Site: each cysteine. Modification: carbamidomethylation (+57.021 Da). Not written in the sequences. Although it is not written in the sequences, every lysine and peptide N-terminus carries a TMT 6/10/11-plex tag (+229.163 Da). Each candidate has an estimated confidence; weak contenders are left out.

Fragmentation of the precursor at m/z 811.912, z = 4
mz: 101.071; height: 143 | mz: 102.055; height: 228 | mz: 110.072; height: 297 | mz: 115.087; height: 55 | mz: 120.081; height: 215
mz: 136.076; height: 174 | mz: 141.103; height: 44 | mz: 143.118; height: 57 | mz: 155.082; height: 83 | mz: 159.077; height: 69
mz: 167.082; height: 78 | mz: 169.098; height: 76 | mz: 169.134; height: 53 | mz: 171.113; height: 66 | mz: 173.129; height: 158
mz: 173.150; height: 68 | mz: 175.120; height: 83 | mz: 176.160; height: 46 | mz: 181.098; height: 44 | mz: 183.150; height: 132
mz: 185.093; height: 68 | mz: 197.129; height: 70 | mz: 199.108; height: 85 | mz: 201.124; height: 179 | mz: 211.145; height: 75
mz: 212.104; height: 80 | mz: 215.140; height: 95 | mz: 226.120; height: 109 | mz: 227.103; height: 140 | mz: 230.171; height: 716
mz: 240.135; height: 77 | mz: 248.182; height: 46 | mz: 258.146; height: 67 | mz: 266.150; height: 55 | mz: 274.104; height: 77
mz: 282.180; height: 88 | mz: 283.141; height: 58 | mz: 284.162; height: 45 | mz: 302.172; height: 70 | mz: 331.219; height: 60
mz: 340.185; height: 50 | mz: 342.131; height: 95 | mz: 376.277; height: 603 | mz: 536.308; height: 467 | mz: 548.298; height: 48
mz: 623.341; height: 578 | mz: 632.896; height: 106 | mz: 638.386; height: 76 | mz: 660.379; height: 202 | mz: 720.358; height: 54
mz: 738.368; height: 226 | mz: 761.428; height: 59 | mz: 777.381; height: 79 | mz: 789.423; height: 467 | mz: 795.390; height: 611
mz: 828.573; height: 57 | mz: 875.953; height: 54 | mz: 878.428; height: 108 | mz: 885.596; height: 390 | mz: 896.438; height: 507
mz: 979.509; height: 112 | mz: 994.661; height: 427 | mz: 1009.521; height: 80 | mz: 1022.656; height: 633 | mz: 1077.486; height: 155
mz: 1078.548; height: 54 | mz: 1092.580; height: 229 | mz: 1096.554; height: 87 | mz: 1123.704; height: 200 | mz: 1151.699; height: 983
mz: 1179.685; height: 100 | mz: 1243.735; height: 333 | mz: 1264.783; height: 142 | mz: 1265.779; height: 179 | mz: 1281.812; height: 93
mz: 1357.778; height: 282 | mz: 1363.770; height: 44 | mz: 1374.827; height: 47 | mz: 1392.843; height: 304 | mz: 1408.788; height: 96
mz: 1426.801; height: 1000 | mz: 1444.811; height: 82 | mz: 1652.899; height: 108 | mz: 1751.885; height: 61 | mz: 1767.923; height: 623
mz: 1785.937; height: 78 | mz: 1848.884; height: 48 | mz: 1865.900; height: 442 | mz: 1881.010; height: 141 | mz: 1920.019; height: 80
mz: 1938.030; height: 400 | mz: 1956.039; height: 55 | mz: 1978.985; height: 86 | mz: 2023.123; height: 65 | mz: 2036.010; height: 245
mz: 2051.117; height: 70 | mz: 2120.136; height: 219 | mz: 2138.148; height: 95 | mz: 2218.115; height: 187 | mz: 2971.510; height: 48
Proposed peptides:
1. TSEIEPKNS[Phospho]PEDLGLSLTGDSCK - moderate, 80%
2. TSEIEPKNSPEDLGLS[Phospho]LTGDSCK - very low, 20%
The fragments leave the site open.
Source protein: TP53-binding protein 1 (TP53BP1, Q12888)
Explained peaks under the best match: 102.055: imm. E | 143.118: int LG-28 | 159.077: int TG | 171.113: int LG | 173.129: int LS-28 | 197.129: int LT-18 | 199.108: int EP-28 | 201.124: int LS | 215.140: int LT | 227.103: int EP | 230.171: intact tag | 240.135: int GLS-18 | 258.146: int GLS | 274.104: int TGD | 284.162: int SLT-18 | 302.172: int SLT | 331.219: b1 | 342.131: int PED | 376.277: y1 | 536.308: y2 | 623.341: y3 | 660.379: b4 | 720.358: y4-18 | 738.368: y4 | 761.428: a5 | 777.381: y5-18 | 789.423: b5 | 795.390: y5 | 878.428: y6-18 | 896.438: y6 | 1009.521: y7 | 1078.548: y8-18 | 1096.554: y8 | 1243.735: b7 | 1357.778: b8 | 1426.801: b9-98 | 1652.899: b11-98 | 1767.923: b12-98 | 1848.884: b12-17 | 1865.900: b12 | 1881.010: b13-98 | 1938.030: b14-98 | 1978.985: b13 | 2036.010: b14 | 2051.117: b15-98 | 2138.148: b16-98 | 2218.115: b16-18

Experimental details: The sample was sourced from Homo sapiens. Experimental condition: strain: iPSC line with NKX2-1 GFP and SFTPC tdTomato reporters; material: iPSC-derived alveolar epithelial type 2 cells; genotype: doxycycline-inducible KRAS G12D in AAVS1; extract: phosphopeptide enrichment; tmt mix: doxycycline vs vehicle. Proteolytic enzyme: trypsin. Mass spectrometer used: Q Exactive HF-X. Fragment peaks have been charge-reduced to 1+ wherever their charge could be determined.